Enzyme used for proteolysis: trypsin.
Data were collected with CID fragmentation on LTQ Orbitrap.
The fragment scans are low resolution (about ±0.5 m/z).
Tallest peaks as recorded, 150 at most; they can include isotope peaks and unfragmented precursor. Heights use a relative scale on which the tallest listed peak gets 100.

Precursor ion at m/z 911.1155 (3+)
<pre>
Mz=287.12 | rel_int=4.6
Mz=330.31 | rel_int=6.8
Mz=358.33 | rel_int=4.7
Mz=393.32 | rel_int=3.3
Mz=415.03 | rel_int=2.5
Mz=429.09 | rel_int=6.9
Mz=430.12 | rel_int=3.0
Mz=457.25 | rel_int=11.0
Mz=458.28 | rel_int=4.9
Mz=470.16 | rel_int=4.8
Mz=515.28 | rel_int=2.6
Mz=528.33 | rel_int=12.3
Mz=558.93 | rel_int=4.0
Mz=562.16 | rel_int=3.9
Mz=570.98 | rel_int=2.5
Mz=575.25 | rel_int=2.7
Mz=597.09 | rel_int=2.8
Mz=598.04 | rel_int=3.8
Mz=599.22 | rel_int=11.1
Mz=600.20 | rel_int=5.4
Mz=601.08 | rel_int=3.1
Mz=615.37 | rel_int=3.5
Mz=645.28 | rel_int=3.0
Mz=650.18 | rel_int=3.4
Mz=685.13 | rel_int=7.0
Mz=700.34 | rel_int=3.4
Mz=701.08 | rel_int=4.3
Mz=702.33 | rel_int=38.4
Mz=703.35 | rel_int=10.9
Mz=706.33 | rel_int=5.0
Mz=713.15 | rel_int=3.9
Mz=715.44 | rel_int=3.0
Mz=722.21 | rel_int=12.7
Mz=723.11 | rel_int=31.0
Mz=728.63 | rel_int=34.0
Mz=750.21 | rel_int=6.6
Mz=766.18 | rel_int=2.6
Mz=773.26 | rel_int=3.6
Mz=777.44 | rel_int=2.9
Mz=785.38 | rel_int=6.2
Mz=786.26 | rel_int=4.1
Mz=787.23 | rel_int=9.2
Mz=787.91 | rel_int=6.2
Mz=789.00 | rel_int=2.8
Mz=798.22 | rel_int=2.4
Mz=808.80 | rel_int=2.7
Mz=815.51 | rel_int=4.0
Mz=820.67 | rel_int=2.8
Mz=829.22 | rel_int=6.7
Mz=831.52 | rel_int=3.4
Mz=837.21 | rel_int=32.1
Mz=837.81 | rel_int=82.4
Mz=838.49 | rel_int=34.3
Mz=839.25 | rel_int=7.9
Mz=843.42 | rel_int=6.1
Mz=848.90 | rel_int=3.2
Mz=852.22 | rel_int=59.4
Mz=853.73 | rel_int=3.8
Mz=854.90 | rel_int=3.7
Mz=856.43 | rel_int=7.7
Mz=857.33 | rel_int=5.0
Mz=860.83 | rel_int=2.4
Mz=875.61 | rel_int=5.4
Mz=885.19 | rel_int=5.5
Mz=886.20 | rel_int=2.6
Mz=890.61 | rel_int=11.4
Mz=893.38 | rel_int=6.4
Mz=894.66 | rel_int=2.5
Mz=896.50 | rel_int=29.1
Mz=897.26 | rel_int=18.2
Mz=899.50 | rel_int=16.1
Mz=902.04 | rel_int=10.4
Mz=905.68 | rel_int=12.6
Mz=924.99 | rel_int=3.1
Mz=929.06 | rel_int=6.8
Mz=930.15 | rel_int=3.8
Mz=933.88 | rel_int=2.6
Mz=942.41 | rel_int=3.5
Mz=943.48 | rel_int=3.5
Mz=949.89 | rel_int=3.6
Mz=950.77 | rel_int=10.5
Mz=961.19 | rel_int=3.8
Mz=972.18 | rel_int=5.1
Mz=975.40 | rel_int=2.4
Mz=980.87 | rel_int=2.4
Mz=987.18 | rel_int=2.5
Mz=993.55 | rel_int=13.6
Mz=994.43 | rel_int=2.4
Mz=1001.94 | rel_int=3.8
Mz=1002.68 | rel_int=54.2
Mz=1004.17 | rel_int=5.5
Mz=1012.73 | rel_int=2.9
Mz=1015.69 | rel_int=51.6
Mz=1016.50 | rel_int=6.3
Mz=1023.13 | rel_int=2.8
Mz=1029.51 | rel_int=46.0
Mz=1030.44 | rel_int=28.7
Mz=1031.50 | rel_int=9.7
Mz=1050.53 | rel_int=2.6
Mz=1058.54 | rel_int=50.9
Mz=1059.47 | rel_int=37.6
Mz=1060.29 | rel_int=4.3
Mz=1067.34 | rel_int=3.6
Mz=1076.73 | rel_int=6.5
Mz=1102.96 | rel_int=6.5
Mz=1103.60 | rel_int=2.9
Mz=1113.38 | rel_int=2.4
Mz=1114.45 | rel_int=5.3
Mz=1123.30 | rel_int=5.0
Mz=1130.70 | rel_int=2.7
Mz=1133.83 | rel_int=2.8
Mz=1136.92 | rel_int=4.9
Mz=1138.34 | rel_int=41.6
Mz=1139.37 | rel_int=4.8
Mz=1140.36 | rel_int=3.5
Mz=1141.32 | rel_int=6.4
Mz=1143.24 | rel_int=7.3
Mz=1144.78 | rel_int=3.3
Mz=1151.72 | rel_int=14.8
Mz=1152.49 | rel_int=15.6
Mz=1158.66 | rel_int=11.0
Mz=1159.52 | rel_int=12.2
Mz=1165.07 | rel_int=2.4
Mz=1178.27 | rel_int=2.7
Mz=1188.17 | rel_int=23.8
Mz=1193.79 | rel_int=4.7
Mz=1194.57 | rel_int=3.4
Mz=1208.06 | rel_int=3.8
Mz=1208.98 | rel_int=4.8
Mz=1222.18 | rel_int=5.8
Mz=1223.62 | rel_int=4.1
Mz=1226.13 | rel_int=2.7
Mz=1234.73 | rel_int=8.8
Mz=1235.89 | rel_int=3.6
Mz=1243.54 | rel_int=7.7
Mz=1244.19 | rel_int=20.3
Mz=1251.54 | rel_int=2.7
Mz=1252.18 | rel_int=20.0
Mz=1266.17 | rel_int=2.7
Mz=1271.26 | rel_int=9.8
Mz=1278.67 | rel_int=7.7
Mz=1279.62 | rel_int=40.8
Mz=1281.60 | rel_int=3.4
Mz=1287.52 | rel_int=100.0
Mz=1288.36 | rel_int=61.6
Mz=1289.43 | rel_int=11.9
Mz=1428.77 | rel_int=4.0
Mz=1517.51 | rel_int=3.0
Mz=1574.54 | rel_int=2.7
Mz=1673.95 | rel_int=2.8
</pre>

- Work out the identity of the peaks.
  y6 615.37; y7 702.33; y10 1029.51; y11 1158.66; y12 1287.52; y13^2+ 722.21; y15^2+ 837.81; y19^2+ 1002.68; y22^2+ 1138.34; b1 287.12; b3 457.25; b4 528.33; b5 599.22; b7 785.38; b8 856.43; b10 1058.54; b11 1159.52; b13^2+ 723.11; b15^2+ 852.22; b17^2+ 950.77; b18^2+ 1015.69; b21^2+ 1151.72; b22^2+ 1208.06; b23^2+ 1243.54; y19-18^2+ 993.55; b8-18 838.49; b23-18^2+ 1234.73; b14^2+ or y14^2+ 787.23; b5 13C 600.20; y7 13C 703.35; b7 13C 786.26; b8 13C 857.33; y10 13C 1030.44; b10 13C 1059.47; y12 13C 1288.36

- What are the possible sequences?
  1. [+229.1629]-GAVAAEGASDTEREEPTESQGLAAR (99%)